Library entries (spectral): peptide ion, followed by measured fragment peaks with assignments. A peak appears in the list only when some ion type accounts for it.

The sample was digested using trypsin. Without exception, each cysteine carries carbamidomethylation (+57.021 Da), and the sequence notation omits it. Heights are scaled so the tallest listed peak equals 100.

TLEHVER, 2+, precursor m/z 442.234
175.118 16 y1
187.148 62 a2
270.652 17 y4^2
304.158 16 y2
403.232 28 y3
433.229 12 parent-H2O^2
481.236 29 b4
540.281 41 y4
651.308 16 y5-H2O
669.326 83 y5
782.426 28 y6
883.457 100 parent
Confidence: confident, 99%